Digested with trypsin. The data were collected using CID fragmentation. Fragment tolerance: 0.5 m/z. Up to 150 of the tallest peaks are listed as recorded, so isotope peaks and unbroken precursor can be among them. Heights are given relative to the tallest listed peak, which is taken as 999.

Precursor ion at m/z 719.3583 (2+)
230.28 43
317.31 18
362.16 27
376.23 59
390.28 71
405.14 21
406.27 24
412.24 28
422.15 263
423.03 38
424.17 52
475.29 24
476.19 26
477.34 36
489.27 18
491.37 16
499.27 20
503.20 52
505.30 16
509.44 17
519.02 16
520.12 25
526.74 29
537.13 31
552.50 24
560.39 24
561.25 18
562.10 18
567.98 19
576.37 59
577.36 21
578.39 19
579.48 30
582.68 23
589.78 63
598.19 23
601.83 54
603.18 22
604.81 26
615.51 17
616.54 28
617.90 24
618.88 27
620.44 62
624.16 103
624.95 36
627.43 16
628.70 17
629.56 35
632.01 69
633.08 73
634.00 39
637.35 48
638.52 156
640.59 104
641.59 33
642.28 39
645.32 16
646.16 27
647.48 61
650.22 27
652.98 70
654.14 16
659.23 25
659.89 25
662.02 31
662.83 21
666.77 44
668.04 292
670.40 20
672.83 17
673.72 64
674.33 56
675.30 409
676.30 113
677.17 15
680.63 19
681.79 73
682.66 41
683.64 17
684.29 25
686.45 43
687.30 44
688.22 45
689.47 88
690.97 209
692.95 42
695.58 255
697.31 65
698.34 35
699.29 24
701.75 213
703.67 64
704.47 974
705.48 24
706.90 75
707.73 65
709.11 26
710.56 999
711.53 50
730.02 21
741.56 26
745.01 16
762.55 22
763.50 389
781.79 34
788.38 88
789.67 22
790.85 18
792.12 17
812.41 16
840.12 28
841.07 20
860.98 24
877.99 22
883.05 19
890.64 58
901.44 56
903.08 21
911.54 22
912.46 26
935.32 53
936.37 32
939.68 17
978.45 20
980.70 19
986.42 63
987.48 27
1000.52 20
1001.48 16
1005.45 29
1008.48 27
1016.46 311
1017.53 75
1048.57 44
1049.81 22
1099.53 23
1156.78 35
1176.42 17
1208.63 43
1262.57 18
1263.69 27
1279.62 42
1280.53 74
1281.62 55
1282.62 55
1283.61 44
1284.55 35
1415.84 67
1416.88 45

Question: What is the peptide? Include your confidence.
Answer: (+229.16)-C(+57.02)LGDLLDC(+57.02)SR
Est. probability: 0.90

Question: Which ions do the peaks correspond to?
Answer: 362.16 [a_1] | 405.14 [y_3-NH3] | 422.15 [y_3] | 423.03 [y_3 M+1] | 475.29 [a_2] | 503.20 [b_2] | 520.12 [y_4-NH3] | 537.13 [y_4] | 650.22 [y_5] | 675.30 [b_4] | 676.30 [b_4 M+1] | 710.56 [prec-H2O++] | 763.50 [y_6] | 788.38 [b_5] | 901.44 [b_6] | 935.32 [y_8] | 936.37 [y_8 M+1] | 1016.46 [b_7] | 1017.53 [b_7 M+1] | 1048.57 [y_9]

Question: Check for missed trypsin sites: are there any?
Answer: No, none.

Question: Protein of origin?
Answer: Leucine-rich repeats and immunoglobulin-like domains protein 3 (LRIG3, Q6UXM1), residues 53 to 62.